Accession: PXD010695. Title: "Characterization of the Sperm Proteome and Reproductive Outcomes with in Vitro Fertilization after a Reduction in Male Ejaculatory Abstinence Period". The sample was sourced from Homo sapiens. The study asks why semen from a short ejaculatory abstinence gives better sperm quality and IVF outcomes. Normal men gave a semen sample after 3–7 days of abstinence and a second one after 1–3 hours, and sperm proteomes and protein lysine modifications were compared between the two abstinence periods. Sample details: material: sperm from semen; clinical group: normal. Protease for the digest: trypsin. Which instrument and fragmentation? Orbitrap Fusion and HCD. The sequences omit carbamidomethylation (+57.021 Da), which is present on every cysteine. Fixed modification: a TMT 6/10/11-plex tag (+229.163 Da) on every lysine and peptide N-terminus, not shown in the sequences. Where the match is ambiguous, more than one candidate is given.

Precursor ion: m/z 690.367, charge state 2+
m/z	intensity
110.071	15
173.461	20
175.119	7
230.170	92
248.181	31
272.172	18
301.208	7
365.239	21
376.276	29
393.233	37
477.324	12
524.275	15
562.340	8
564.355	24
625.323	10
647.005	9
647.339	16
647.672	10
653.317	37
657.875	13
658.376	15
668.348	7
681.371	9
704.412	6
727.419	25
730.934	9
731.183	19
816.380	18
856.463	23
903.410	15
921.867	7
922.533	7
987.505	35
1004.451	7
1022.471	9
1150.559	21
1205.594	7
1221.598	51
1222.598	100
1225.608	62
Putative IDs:
#1 YMEYSTK [99%]
Bonds covered: 6 of 6
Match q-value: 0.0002
Order taken from the database: none
Assigned peaks:
230.170: whole tag
653.317: b3
393.233: b1
987.505: y6
376.276: y1
727.419: y4
564.355: y3
856.463: y5
365.239: a1
816.380: b4
524.275: b2
903.410: b5
477.324: y2
625.323: a3
1004.451: b6